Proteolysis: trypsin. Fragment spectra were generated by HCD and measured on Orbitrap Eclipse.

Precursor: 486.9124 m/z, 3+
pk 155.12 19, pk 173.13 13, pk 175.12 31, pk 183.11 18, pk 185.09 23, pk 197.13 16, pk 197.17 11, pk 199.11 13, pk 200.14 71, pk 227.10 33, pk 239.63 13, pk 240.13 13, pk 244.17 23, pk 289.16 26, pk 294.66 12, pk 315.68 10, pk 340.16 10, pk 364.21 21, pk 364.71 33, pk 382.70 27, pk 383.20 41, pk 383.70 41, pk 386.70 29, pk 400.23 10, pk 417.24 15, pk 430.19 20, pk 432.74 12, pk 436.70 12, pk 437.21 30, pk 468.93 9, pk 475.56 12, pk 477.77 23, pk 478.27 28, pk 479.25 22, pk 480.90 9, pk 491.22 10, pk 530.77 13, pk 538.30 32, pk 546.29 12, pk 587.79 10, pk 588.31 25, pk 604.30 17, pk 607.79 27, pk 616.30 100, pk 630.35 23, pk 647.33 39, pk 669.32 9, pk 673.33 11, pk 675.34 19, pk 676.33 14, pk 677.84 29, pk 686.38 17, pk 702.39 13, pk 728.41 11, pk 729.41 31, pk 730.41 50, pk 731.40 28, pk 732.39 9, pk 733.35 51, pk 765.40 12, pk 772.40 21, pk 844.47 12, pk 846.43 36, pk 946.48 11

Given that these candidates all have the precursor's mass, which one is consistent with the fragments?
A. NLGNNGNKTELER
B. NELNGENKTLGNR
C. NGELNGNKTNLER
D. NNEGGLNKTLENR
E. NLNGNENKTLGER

The answer is NLGNNGNKTELER, option A.

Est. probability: 0.99
Peaks accounted for: y1 = 175.12, y3 = 417.24, y4 = 546.29, y5 = 647.33, y8 = 946.48, y9^2 = 530.77, y10^2 = 587.79, y11^2 = 616.30, y11-NH3^2 = 607.79, a2 = 200.14